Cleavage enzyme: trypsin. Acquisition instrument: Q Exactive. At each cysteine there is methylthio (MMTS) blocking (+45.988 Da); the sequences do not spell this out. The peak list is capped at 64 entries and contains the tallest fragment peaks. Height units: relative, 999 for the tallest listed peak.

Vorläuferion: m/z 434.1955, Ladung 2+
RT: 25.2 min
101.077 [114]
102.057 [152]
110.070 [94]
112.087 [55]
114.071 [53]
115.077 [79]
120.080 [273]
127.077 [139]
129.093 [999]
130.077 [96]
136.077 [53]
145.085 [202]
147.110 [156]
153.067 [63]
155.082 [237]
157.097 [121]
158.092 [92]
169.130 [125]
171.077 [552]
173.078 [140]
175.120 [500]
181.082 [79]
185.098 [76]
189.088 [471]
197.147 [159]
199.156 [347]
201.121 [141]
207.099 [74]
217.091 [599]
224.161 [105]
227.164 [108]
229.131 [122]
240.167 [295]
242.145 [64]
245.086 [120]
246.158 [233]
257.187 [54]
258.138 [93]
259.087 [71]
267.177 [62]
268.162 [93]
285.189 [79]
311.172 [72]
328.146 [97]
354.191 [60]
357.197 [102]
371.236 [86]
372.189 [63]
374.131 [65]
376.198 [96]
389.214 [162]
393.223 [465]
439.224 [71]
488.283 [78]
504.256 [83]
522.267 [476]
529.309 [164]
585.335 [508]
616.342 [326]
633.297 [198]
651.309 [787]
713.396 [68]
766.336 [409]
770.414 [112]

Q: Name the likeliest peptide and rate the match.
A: {"TDEEFAR": "99%"}

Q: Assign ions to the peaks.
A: {"y1": 175.120, "y2": 246.158, "y3": 393.223, "y4": 522.267, "y5": 651.309, "y6": 766.336, "y1-17": 158.092, "y2-17": 229.131, "y3-17": 376.198, "y4-18": 504.256, "y5-18": 633.297, "a2": 189.088, "imm. R-17": 112.087, "imm. F": 120.080}

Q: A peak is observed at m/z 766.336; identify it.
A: m/z 766.336 is identified as y6, representing the last 6 residues (DEEFAR), charge 1+.

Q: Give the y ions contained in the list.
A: y1, y2, y3, y4, y5 and y6.

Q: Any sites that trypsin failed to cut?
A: Zero missed sites.